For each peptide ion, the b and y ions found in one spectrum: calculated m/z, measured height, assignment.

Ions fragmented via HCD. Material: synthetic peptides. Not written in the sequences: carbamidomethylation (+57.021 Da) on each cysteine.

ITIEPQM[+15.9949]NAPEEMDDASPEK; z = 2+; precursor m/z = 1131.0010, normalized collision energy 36
	147.113   16.98 y1
	215.139   59.91 b2
	276.155   10.63 y2
	373.208   100.00 y3
	457.266   3.42 b4
	460.240   34.01 y4
	531.277   32.74 y5
	624.258   6.19 y11^2
	646.304   29.98 y6
	761.331   18.05 y7
	892.372   16.74 y8
	1021.414   13.16 y9
	1247.510   91.55 y11
	1318.547   17.10 y12
	1432.590   6.57 y13

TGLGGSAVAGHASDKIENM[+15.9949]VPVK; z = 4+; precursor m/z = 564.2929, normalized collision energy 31
	147.113   46.95 y1
	159.076   91.89 b2
	246.181   7.79 y2
	272.160   20.98 b3
	329.182   3.16 b4
	343.234   100.00 y3
	386.203   4.31 b5
	442.302   9.66 y4
	473.257   8.82 y8^2
	495.257   5.18 y13^3
	514.264   8.12 y14^3
	537.305   10.05 y9^2
	537.943   17.98 y15^3
	570.966   19.17 y16^3
	594.645   19.14 y17^3
	594.818   5.41 y10^2
	623.656   19.40 y18^3
	642.663   15.43 y19^3
	643.341   9.97 b8
	655.328   5.40 b15^2
	661.670   43.07 y20^3
	673.853   23.74 y12^2
	699.365   7.93 y21^3
	703.381   22.72 y6
	742.382   20.95 y13^2
	770.893   43.75 y14^2
	771.400   38.72 b10
	806.412   86.28 y15^2
	832.423   32.47 y7
	855.946   48.12 y16^2
	891.464   21.69 y17^2
	934.980   7.58 y18^2
	945.507   11.35 y8
	963.491   8.02 y19^2
	992.002   29.98 y20^2
	1073.602   5.09 y9

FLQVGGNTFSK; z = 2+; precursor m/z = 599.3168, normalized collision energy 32
	147.113   5.59 y1
	234.145   13.29 y2
	261.160   32.23 b2
	355.677   2.46 y7^2
	381.213   12.00 y3
	389.218   34.79 b3
	405.211   0.79 y8^2
	469.241   2.62 y9^2
	482.261   9.36 y4
	488.287   2.57 b4
	525.783   1.15 y10^2
	596.304   5.05 y5
	653.325   13.79 y6
	710.347   100.00 y7
	809.415   69.43 y8
	937.474   31.71 y9
	1050.558   3.92 y10

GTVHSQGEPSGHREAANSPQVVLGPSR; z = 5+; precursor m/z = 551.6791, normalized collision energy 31
	159.076   1.88 b2
	175.119   4.64 y1
	180.106   6.34 y3^2
	208.616   2.31 y4^2
	262.151   2.73 y2
	265.158   5.01 y5^2
	314.692   2.16 y6^2
	359.204   22.05 y3
	395.204   4.23 b4
	398.683   2.91 b8^2
	416.225   87.70 y4
	447.209   1.58 b9^2
	476.782   1.40 y9^2
	482.236   2.11 b5
	487.227   0.63 b14^3
	490.725   0.51 b10^2
	510.906   0.74 b15^3
	529.309   100.00 y5
	534.585   1.40 b16^3
	572.600   11.08 b17^3
	587.765   0.71 b12^2
	601.610   41.70 b18^3
	610.294   2.96 b6
	628.378   28.39 y6
	633.961   18.24 b19^3
	653.677   1.22 y19^3
	665.816   0.87 b13^2
	667.316   23.99 b7
	676.647   55.42 b20^3
	709.670   8.50 b21^3
	727.446   9.64 y7
	730.337   1.17 b14^2
	765.856   2.76 b15^2
	796.358   9.12 b8
	801.374   3.43 b16^2
	855.505   0.66 y8
	858.396   11.44 b17^2
	893.411   15.99 b9
	901.912   28.37 b18^2
	950.438   0.91 b19^2
	1014.468   18.26 b20^2
	1064.002   2.03 b21^2

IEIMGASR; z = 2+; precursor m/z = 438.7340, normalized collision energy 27
	175.119   2.11 y1
	243.134   71.68 b2
	261.129   2.37 y5^2
	262.151   1.88 y2
	317.671   3.31 y6^2
	333.188   1.91 y3
	356.218   10.68 b3
	390.210   38.23 y4
	521.250   56.74 y5
	634.334   100.00 y6
	763.377   30.44 y7

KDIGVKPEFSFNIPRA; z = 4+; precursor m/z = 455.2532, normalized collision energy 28
	172.108   4.51 y3^2
	228.650   0.93 y4^2
	244.129   3.93 b2
	246.156   2.33 y2
	285.672   0.28 y5^2
	321.203   0.12 b6^2
	343.209   100.00 y3
	357.213   3.47 b3
	359.206   0.52 y6^2
	367.869   0.85 b10^3
	369.729   0.16 b7^2
	414.235   0.84 b4
	434.250   2.21 b8^2
	454.907   0.20 b12^3
	456.293   8.35 y4
	492.601   0.16 b13^3
	507.785   3.70 b9^2
	513.303   25.17 b5
	551.301   9.14 b10^2
	570.336   11.93 y5
	589.304   6.51 y10^2
	624.835   7.46 b11^2
	641.398   1.46 b6
	681.856   17.57 b12^2
	717.404   0.87 y6
	867.493   0.44 b8
	1014.562   0.43 b9
	1101.594   0.37 b10
	1248.662   0.22 b11